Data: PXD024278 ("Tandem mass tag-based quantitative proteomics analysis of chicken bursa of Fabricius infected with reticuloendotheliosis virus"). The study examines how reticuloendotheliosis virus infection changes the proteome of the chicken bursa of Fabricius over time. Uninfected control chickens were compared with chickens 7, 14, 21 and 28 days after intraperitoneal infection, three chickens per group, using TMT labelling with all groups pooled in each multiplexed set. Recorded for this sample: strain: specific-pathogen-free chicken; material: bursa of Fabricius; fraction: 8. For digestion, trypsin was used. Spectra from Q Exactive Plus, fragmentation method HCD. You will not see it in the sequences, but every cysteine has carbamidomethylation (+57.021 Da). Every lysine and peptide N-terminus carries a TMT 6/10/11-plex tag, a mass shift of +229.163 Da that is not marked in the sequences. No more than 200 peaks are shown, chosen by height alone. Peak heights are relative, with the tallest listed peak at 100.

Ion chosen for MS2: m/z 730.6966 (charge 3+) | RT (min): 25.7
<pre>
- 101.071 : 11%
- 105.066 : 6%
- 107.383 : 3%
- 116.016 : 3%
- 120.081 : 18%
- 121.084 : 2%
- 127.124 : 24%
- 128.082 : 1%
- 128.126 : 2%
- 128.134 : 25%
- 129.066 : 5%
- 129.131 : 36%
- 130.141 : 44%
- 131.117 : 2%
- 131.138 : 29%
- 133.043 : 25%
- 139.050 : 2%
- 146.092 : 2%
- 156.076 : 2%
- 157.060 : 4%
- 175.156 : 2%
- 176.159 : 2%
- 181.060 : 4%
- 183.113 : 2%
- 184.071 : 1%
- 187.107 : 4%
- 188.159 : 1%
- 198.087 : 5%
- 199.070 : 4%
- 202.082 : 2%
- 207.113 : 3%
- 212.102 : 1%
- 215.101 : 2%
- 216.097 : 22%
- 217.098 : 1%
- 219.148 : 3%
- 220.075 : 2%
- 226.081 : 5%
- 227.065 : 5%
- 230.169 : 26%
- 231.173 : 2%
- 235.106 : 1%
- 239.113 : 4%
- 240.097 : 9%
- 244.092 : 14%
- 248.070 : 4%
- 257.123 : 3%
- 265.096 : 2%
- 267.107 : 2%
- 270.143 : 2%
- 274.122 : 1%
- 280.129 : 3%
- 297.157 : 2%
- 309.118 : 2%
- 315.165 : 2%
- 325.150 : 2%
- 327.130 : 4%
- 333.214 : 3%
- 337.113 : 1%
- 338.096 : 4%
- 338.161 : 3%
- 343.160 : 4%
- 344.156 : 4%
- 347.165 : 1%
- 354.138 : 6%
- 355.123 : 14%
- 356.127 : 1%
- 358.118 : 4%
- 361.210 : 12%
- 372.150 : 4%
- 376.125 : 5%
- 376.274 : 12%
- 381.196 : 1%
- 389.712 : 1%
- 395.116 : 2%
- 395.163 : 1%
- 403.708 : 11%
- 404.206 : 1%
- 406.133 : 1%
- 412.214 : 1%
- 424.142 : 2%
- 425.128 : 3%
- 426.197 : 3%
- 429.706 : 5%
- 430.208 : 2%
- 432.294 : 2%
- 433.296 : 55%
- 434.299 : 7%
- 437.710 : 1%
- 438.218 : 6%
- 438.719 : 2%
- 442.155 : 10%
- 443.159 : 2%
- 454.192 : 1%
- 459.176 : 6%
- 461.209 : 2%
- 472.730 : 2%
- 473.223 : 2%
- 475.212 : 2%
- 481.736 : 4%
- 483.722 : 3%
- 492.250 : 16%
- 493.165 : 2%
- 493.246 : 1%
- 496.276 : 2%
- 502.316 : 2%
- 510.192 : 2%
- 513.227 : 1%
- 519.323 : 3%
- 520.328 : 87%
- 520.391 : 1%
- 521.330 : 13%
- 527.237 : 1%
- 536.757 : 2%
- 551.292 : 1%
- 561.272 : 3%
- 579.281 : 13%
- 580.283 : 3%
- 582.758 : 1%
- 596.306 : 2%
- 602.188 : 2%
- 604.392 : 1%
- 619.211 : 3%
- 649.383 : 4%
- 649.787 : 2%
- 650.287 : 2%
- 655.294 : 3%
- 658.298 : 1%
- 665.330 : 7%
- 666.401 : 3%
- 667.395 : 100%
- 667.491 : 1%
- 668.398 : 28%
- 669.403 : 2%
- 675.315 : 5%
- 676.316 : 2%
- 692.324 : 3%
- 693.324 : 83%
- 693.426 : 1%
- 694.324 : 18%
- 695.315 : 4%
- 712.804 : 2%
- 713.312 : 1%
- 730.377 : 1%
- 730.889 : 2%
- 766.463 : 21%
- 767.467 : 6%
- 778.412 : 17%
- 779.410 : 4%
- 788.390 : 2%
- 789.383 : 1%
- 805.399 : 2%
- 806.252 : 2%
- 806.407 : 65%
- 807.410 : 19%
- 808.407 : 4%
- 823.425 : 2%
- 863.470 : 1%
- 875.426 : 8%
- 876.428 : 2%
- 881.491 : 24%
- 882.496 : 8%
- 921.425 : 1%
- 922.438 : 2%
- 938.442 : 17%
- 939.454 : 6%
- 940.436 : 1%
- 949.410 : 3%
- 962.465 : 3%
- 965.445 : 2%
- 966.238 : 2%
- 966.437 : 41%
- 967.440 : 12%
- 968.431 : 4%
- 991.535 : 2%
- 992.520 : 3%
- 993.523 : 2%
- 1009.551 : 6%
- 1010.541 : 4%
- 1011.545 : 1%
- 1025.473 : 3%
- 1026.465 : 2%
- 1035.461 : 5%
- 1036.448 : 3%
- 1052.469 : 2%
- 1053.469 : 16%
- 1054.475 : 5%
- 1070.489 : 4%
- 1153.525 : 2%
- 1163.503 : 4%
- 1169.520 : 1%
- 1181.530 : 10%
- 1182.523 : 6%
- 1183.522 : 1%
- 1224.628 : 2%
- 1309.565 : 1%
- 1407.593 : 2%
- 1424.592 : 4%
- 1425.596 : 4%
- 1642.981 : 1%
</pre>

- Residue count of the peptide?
  Number of residues: 15.

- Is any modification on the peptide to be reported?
  None.

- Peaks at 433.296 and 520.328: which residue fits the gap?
  Gap 87.032: serine (S), residue mass 87.032.

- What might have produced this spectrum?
  MMSNLCSQQDVFSGK - 99%

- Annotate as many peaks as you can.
  y1 at 376.274, y2 at 433.296, y3 at 520.328, y4 at 667.395, y5 at 766.463, y6 at 881.491, y7 at 1009.551, y9 at 1224.628, b1 at 361.210, b2 at 492.250, b3 at 579.281, b4 at 693.324, b5 at 806.407, b6 at 966.437, b7 at 1053.469, b8 at 1181.530, y3-H2O at 502.316, y4-H2O at 649.383, y7-H2O at 991.535, y7-NH3 at 992.520, y7-H2O^2 at 496.276, b3-H2O at 561.272, b4-H2O at 675.315, b5-H2O at 788.390, b5-NH3 at 789.383, b6-NH3 at 949.410, b7-H2O at 1035.461, b7-NH3 at 1036.448, b10-NH3 at 1407.593, a1 at 333.214, a3 at 551.292, a4 at 665.330, a5 at 778.412, a6 at 938.442, a7 at 1025.473, a8 at 1153.525, int SN-H2O at 184.071, int DV-CO at 187.107, int SQ-H2O at 198.087, int SN at 202.082, int FS-CO at 207.113, int DV at 215.101, int SQ at 216.097, int FS-H2O at 217.098, int CS-CO at 220.075, int FS at 235.106, int QD at 244.092, int CS at 248.070, int QQ at 257.123, int LC at 274.122, int SNL-H2O at 297.157, int SNL at 315.165, int QDV at 343.160, int SQQ at 344.156, int CSQ-H2O at 358.118, int QQD at 372.150, int CSQ at 376.125, imm. Q at 101.071, imm. F at 120.081, imm. C(cam) at 133.043, intact tag at 230.169, tag reporter at 127.124, tag reporter at 128.126, tag reporter at 128.134, tag reporter at 129.131, tag reporter at 130.141, tag reporter at 131.138, imm. F iso1 at 121.084, intact tag iso1 at 231.173, y2 iso1 at 434.299, y3 iso1 at 521.330, b3 iso1 at 580.283, y4 iso1 at 668.398, y4 iso2 at 669.403, b4-H2O iso1 at 676.316, b4 iso1 at 694.324, y5 iso1 at 767.467, a5 iso1 at 779.410, b5 iso1 at 807.410, b5 iso2 at 808.407, y6 iso1 at 882.496, a6 iso1 at 939.454, b6 iso1 at 967.440, y7-NH3 iso1 at 993.523, b7 iso1 at 1054.475

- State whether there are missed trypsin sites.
  Count: 0.

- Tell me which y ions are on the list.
  y1, y2, y3, y4, y5, y6, y7 and y9.

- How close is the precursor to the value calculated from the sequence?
  Referenced to the computed m/z of 730.6968, the error is -0.2 ppm.